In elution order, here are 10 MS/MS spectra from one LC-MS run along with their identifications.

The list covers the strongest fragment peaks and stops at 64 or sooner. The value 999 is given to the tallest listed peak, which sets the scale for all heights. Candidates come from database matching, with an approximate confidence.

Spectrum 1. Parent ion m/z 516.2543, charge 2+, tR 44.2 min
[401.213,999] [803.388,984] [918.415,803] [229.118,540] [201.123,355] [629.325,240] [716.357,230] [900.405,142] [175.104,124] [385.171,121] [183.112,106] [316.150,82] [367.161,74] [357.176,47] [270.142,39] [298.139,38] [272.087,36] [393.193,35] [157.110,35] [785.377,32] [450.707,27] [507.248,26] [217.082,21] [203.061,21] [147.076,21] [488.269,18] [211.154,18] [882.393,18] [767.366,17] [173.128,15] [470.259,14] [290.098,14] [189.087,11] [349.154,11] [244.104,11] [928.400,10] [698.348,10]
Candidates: {"IDSSIDPER": "high"}
Ions assigned:
[401.213,999][y3] [803.388,984][y7] [918.415,803][y8] [229.118,540][b2] [201.123,355][a2] [629.325,240][y5] [716.357,230][y6] [900.405,142][y8-18] [175.104,124][?] [385.171,121][b4-18] [183.112,106][?] [316.150,82][b3] [367.161,74][?] [357.176,47][?] [270.142,39][?] [298.139,38][b3-18] [272.087,36][internal-DSS-18] [393.193,35][y7-18^2] [157.110,35][y1-18] [785.377,32][y7-18] [450.707,27][y8-18^2] [507.248,26][precursor-18^2] [217.082,21][?] [203.061,21][?] [147.076,21][?] [488.269,18][?] [211.154,18][?] [882.393,18][?] [767.366,17][?] [173.128,15][?] [470.259,14][?] [290.098,14][internal-DSS] [189.087,11][?] [349.154,11][?] [244.104,11][?] [928.400,10][?] [698.348,10][y6-18]

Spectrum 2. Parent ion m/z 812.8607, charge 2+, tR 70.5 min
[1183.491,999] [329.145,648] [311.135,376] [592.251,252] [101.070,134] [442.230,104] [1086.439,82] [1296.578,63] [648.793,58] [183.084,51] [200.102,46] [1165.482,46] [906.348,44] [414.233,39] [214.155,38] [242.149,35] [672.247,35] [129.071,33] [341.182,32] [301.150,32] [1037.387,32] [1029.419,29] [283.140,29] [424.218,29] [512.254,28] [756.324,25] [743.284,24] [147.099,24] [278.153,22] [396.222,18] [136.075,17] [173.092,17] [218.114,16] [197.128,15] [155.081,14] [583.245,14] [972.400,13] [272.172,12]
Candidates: {"EAQLPGGTDEDAYMK": "high"}
Ions assigned:
[1183.491,999][y11] [329.145,648][b3] [311.135,376][b3-18] [592.251,252][y11^2] [101.070,134][imm. Q] [442.230,104][b4] [1086.439,82][y10] [1296.578,63][y12] [648.793,58][y12^2] [183.084,51][?] [200.102,46][internal-AQ] [1165.482,46][y11-18] [906.348,44][?] [414.233,39][a4] [214.155,38][internal-QL-28] [242.149,35][internal-QL] [672.247,35][?] [129.071,33][?] [341.182,32][?] [301.150,32][a3] [1037.387,32][?] [1029.419,29][y9] [283.140,29][?] [424.218,29][b4-18] [512.254,28][y4] [756.324,25][y6] [743.284,24][?] [147.099,24][?] [278.153,22][y2] [396.222,18][internal-QLPG] [136.075,17][imm. Y] [173.092,17][a2] [218.114,16][?] [197.128,15][?] [155.081,14][internal-PG] [583.245,14][y11-18^2] [972.400,13][y8] [272.172,12][?]

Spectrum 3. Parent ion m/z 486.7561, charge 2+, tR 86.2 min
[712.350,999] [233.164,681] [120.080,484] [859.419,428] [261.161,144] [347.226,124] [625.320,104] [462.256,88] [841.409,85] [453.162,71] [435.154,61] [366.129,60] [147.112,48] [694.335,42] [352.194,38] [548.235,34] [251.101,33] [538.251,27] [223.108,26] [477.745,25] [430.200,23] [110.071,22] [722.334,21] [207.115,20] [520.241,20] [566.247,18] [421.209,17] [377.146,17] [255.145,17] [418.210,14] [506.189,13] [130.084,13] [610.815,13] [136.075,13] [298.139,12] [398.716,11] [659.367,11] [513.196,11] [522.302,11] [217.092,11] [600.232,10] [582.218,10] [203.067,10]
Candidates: {"LFSYDSLK": "high"}
Ions assigned:
[712.350,999][y6] [233.164,681][a2] [120.080,484][imm. F] [859.419,428][y7] [261.161,144][b2] [347.226,124][y3] [625.320,104][y5] [462.256,88][y4] [841.409,85][y7-18] [453.162,71][internal-SYDS] [435.154,61][?] [366.129,60][internal-SYD] [147.112,48][y1] [694.335,42][y6-18] [352.194,38][?] [548.235,34][?] [251.101,33][internal-SY] [538.251,27][?] [223.108,26][internal-SY-28] [477.745,25][precursor-18^2] [430.200,23][?] [110.071,22][?] [722.334,21][?] [207.115,20][?] [520.241,20][?] [566.247,18][?] [421.209,17][y7-18^2] [377.146,17][?] [255.145,17][?] [418.210,14][?] [506.189,13][?] [130.084,13][y1-17] [610.815,13][?] [136.075,13][imm. Y] [298.139,12][?] [398.716,11][?] [659.367,11][?] [513.196,11][internal-FSYD] [522.302,11][?] [217.092,11][?] [600.232,10][?] [582.218,10][?] [203.067,10][internal-DS]

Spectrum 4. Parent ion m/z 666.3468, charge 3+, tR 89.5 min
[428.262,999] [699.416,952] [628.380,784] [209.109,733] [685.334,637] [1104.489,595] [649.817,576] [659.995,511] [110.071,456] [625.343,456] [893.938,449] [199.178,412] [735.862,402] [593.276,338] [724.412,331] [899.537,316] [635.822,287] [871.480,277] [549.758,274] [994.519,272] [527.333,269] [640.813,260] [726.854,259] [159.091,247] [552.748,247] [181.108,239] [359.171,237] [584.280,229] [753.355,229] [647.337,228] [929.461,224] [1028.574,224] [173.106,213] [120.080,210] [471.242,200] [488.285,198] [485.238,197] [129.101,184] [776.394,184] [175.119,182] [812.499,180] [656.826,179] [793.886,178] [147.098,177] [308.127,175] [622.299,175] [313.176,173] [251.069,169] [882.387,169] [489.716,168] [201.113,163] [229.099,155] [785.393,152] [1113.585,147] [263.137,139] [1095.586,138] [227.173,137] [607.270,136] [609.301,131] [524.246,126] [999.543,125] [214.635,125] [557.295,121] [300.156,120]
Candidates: {"(+42.01)-ADVKKHC(+45.99)VESLATVPVGR": "fairly high"}
Ions assigned:
[428.262,999][y4] [699.416,952][y7] [628.380,784][y6] [209.109,733][?] [685.334,637][b12^2] [1104.489,595][?] [649.817,576][b11^2] [659.995,511][?] [110.071,456][imm. H] [625.343,456][?] [893.938,449][?] [199.178,412][?] [735.862,402][b13^2] [593.276,338][b10^2] [724.412,331][?] [899.537,316][y9] [635.822,287][?] [871.480,277][?] [549.758,274][b9^2] [994.519,272][?] [527.333,269][y5] [640.813,260][b11-18^2] [726.854,259][b13-18^2] [159.091,247][?] [552.748,247][?] [181.108,239][?] [359.171,237][?] [584.280,229][?] [753.355,229][?] [647.337,228][?] [929.461,224][?] [1028.574,224][y10] [173.106,213][?] [120.080,210][?] [471.242,200][?] [488.285,198][?] [485.238,197][b8^2] [129.101,184][?] [776.394,184][b14-18^2] [175.119,182][y1] [812.499,180][y8] [656.826,179][?] [793.886,178][?] [147.098,177][?] [308.127,175][?] [622.299,175][?] [313.176,173][?] [251.069,169][?] [882.387,169][?] [489.716,168][?] [201.113,163][?] [229.099,155][?] [785.393,152][b14^2] [1113.585,147][?] [263.137,139][?] [1095.586,138][?] [227.173,137][?] [607.270,136][?] [609.301,131][?] [524.246,126][?] [999.543,125][?] [214.635,125][y4^2] [557.295,121][?] [300.156,120][a3]

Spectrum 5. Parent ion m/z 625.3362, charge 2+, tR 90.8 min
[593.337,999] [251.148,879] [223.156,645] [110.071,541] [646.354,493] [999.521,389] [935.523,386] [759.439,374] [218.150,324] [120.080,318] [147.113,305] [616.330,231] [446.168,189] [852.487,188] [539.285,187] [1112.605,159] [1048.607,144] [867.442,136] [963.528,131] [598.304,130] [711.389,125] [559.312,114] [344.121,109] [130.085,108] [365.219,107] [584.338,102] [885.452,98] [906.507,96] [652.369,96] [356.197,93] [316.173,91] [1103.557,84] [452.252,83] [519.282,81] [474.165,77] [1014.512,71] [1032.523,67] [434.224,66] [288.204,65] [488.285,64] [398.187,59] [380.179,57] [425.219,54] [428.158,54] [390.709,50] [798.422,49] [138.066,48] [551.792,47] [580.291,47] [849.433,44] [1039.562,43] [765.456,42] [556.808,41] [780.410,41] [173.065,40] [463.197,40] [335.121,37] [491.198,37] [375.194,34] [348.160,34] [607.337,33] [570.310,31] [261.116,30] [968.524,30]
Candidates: {"HLM(+15.99)SLISSFAK": "high"}
Ions assigned:
[593.337,999][precursor-64^2] [251.148,879][?] [223.156,645][a2] [110.071,541][imm. H] [646.354,493][?] [999.521,389][y9] [935.523,386][y9-64] [759.439,374][?] [218.150,324][y2] [120.080,318][imm. F] [147.113,305][y1] [616.330,231][precursor-18^2] [446.168,189][?] [852.487,188][y8] [539.285,187][y5] [1112.605,159][y10] [1048.607,144][y10-64] [867.442,136][b8-18] [963.528,131][?] [598.304,130][b5] [711.389,125][b6] [559.312,114][?] [344.121,109][?] [130.085,108][y1-17] [365.219,107][y3] [584.338,102][?] [885.452,98][b8] [906.507,96][?] [652.369,96][y6] [356.197,93][b6^2] [316.173,91][?] [1103.557,84][b10] [452.252,83][y4] [519.282,81][?] [474.165,77][?] [1014.512,71][b9-18] [1032.523,67][b9] [434.224,66][b8-18^2] [288.204,65][?] [488.285,64][?] [398.187,59][b3] [380.179,57][b3-18] [425.219,54][?] [428.158,54][?] [390.709,50][b7-18^2] [798.422,49][b7] [138.066,48][?] [551.792,47][?] [580.291,47][b5-18] [849.433,44][?] [1039.562,43][b10-64] [765.456,42][y7] [556.808,41][y10^2] [780.410,41][b7-18] [173.065,40][?] [463.197,40][?] [335.121,37][?] [491.198,37][?] [375.194,34][?] [348.160,34][internal-LM(+15.99)S] [607.337,33][?] [570.310,31][a5] [261.116,30][?] [968.524,30][b9-64]

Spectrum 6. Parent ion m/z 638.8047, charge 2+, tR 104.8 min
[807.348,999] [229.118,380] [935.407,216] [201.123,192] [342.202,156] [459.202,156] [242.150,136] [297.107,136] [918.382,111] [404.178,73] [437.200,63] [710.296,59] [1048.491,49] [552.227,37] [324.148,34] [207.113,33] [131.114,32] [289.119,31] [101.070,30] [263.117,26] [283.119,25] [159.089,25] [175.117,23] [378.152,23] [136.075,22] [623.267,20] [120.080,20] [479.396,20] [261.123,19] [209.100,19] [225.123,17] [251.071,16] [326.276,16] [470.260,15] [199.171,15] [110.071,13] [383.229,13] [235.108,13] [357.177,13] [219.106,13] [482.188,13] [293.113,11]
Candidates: {"DLIQPSADLC(+45.99)R": "high"}
Ions assigned:
[807.348,999][y7] [229.118,380][b2] [935.407,216][y8] [201.123,192][a2] [342.202,156][b3] [459.202,156][y8-18^2] [242.150,136][internal-IQ] [297.107,136][?] [918.382,111][y8-17] [404.178,73][y7^2] [437.200,63][y3] [710.296,59][y6] [1048.491,49][y9] [552.227,37][y4] [324.148,34][?] [207.113,33][?] [131.114,32][?] [289.119,31][?] [101.070,30][imm. Q] [263.117,26][?] [283.119,25][?] [159.089,25][?] [175.117,23][y1] [378.152,23][?] [136.075,22][?] [623.267,20][y5] [120.080,20][?] [479.396,20][?] [261.123,19][?] [209.100,19][?] [225.123,17][?] [251.071,16][?] [326.276,16][?] [470.260,15][b4] [199.171,15][?] [110.071,13][?] [383.229,13][?] [235.108,13][?] [357.177,13][?] [219.106,13][?] [482.188,13][?] [293.113,11][?]

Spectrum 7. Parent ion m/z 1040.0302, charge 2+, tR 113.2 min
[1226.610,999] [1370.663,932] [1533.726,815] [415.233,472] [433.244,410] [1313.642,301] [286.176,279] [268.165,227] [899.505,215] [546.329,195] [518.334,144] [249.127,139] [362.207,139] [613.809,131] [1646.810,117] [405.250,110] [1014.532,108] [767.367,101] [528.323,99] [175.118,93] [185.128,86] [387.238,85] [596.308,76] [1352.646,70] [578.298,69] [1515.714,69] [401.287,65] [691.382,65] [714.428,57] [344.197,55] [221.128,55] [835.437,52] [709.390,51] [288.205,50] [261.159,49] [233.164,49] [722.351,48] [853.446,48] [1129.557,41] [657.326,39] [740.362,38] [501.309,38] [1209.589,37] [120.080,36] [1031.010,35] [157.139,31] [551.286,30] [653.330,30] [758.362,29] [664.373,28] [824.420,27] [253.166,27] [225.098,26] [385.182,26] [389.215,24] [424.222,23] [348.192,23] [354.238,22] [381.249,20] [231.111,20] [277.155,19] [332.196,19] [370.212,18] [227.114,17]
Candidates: {"ALTFIYGSPDDGQNAQLIR": "high"}
Ions assigned:
[1226.610,999][y11] [1370.663,932][y13] [1533.726,815][y14] [415.233,472][b4-18] [433.244,410][b4] [1313.642,301][y12] [286.176,279][b3] [268.165,227][b3-18] [899.505,215][y8] [546.329,195][b5] [518.334,144][a5] [249.127,139][?] [362.207,139][internal-LTF] [613.809,131][y11^2] [1646.810,117][y15] [405.250,110][a4] [1014.532,108][y9] [767.367,101][y14^2] [528.323,99][b5-18] [175.118,93][y1] [185.128,86][b2] [387.238,85][?] [596.308,76][?] [1352.646,70][y13-18] [578.298,69][?] [1515.714,69][y14-18] [401.287,65][y3] [691.382,65][b6-18] [714.428,57][y6] [344.197,55][internal-LTF-18] [221.128,55][?] [835.437,52][b8-18] [709.390,51][b6] [288.205,50][y2] [261.159,49][internal-FI] [233.164,49][internal-FI-28] [722.351,48][?] [853.446,48][b8] [1129.557,41][y10] [657.326,39][y12^2] [740.362,38][?] [501.309,38][?] [1209.589,37][y11-17] [120.080,36][imm. F] [1031.010,35][?] [157.139,31][?] [551.286,30][?] [653.330,30][?] [758.362,29][y14-18^2] [664.373,28][?] [824.420,27][?] [253.166,27][?] [225.098,26][?] [385.182,26][?] [389.215,24][?] [424.222,23][internal-FIY] [348.192,23][?] [354.238,22][?] [381.249,20][?] [231.111,20][?] [277.155,19][internal-IY] [332.196,19][?] [370.212,18][?] [227.114,17][?]

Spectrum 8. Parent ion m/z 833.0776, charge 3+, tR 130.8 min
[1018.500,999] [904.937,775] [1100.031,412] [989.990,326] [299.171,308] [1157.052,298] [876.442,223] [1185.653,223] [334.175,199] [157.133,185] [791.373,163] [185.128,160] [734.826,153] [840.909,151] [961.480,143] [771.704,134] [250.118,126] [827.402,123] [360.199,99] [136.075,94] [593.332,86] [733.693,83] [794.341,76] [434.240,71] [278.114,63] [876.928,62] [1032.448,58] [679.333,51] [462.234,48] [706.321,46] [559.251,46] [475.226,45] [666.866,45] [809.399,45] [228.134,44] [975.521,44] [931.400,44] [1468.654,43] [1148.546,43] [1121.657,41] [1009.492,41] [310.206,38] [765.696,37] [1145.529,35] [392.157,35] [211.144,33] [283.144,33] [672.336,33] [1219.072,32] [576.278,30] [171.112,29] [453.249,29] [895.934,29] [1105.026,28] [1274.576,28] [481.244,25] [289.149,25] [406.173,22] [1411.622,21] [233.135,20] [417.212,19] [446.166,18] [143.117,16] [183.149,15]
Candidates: {"ALNYGGIGAVIGHEITHGFDDQGR": "high"}
Ions assigned:
[1018.500,999][y20^2] [904.937,775][y17^2] [1100.031,412][y21^2] [989.990,326][y19^2] [299.171,308][b3] [1157.052,298][y22^2] [876.442,223][?] [1185.653,223][?] [334.175,199][?] [157.133,185][a2] [791.373,163][y14^2] [185.128,160][b2] [734.826,153][y13^2] [840.909,151][y15^2] [961.480,143][y18^2] [771.704,134][y22^3] [250.118,126][internal-NY-28] [827.402,123][precursor-17^3] [360.199,99][y3] [136.075,94][imm. Y] [593.332,86][?] [733.693,83][y21^3] [794.341,76][y7] [434.240,71][a4] [278.114,63][internal-NY] [876.928,62][?] [1032.448,58][y9] [679.333,51][?] [462.234,48][b4] [706.321,46][y12^2] [559.251,46][b6-17] [475.226,45][y4] [666.866,45][?] [809.399,45][y23^3] [228.134,44][internal-LN] [975.521,44][?] [931.400,44][y8] [1468.654,43][y13] [1148.546,43][y22-17^2] [1121.657,41][?] [1009.492,41][y20-18^2] [310.206,38][?] [765.696,37][?] [1145.529,35][y10] [392.157,35][internal-NYGG] [211.144,33][?] [283.144,33][?] [672.336,33][b7-17] [1219.072,32][?] [576.278,30][b6] [171.112,29][internal-GI] [453.249,29][?] [895.934,29][y17-18^2] [1105.026,28][?] [1274.576,28][y11] [481.244,25][internal-HEIT] [289.149,25][?] [406.173,22][?] [1411.622,21][y12] [233.135,20][?] [417.212,19][?] [446.166,18][?] [143.117,16][internal-GI-28] [183.149,15][?]

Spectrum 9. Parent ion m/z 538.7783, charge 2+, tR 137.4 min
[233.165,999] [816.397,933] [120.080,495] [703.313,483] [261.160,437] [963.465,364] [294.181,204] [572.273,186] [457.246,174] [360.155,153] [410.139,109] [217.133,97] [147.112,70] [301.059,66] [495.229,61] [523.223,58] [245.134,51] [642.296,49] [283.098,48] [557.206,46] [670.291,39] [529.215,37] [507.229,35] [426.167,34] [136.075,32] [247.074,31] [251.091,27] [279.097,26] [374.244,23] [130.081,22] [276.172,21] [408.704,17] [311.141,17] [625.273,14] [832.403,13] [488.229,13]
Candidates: {"LFIMDYFK": "high"}
Ions assigned:
[233.165,999][a2] [816.397,933][y6] [120.080,495][imm. F] [703.313,483][y5] [261.160,437][b2] [963.465,364][y7] [294.181,204][y2] [572.273,186][y4] [457.246,174][y3] [360.155,153][?] [410.139,109][internal-MDY] [217.133,97][?] [147.112,70][y1] [301.059,66][?] [495.229,61][?] [523.223,58][internal-IMDY] [245.134,51][internal-IM] [642.296,49][?] [283.098,48][?] [557.206,46][internal-MDYF] [670.291,39][?] [529.215,37][?] [507.229,35][internal-FIMD] [426.167,34][internal-DYF] [136.075,32][imm. Y] [247.074,31][internal-MD] [251.091,27][?] [279.097,26][internal-DY] [374.244,23][b3] [130.081,22][?] [276.172,21][y2-18] [408.704,17][y6^2] [311.141,17][internal-YF] [625.273,14][?] [832.403,13][?] [488.229,13][?]

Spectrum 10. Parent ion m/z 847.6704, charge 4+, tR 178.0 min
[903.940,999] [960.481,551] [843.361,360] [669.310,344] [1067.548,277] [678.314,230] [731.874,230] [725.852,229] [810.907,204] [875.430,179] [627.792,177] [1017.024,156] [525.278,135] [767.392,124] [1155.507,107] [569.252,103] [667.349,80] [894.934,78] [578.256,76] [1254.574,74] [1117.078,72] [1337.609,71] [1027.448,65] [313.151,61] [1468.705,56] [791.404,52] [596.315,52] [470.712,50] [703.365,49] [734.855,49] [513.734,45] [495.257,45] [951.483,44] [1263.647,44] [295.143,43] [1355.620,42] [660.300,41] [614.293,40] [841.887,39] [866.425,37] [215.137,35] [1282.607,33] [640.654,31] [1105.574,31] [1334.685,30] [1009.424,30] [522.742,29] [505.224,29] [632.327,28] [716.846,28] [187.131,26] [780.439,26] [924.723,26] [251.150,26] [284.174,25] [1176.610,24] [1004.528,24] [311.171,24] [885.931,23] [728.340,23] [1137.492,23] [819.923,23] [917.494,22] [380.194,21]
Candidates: {"HIESFGGDPSQVTLIGESAGAASATSHLAAPGSHK": "high"}
Ions assigned:
[903.940,999][y20^2] [960.481,551][y21^2] [843.361,360][b8] [669.310,344][b13-18^2] [1067.548,277][y23^2] [678.314,230][b13^2] [731.874,230][y16^2] [725.852,229][b14-18^2] [810.907,204][y18^2] [875.430,179][y19^2] [627.792,177][b12^2] [1017.024,156][y22^2] [525.278,135][y5] [767.392,124][y17^2] [1155.507,107][b11] [569.252,103][b11-18^2] [667.349,80][y7] [894.934,78][y20-18^2] [578.256,76][b11^2] [1254.574,74][b12] [1117.078,72][y24^2] [1337.609,71][b13-18] [1027.448,65][b10] [313.151,61][internal-PSQ] [1468.705,56][b14] [791.404,52][b15^2] [596.315,52][y6] [470.712,50][b9^2] [703.365,49][y15^2] [734.855,49][b14^2] [513.734,45][?] [495.257,45][?] [951.483,44][y21-18^2] [1263.647,44][y13] [295.143,43][?] [1355.620,42][b13] [660.300,41][?] [614.293,40][b5] [841.887,39][?] [866.425,37][y19-18^2] [215.137,35][internal-TL] [1282.607,33][?] [640.654,31][y21^3] [1105.574,31][y11] [1334.685,30][y14] [1009.424,30][?] [522.742,29][?] [505.224,29][b10-18^2] [632.327,28][y13^2] [716.846,28][?] [187.131,26][?] [780.439,26][y8] [924.723,26][?] [251.150,26][b2] [284.174,25][y2] [1176.610,24][y12] [1004.528,24][y10] [311.171,24][?] [885.931,23][?] [728.340,23][b7] [1137.492,23][b11-18] [819.923,23][?] [917.494,22][y9] [380.194,21][b3]

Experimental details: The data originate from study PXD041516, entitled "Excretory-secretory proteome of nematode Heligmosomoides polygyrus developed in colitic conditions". Organism of origin: Heligmosomoides polygyrus bakeri. The study compares the excretory-secretory proteins of Heligmosomoides polygyrus bakeri fourth-stage larvae, males and females, that developed in mice with dextran sulphate sodium-induced colitis or in untreated control mice. Larvae were collected six days after infection, cultured by sex, and their secreted proteins identified by LC-MS/MS. Sample conditions: material: excretory-secretory products; time: L4 stage (6 days post infection). The enzyme used for digestion was trypsin. Measurements were performed with LTQ Orbitrap Elite as the instrument.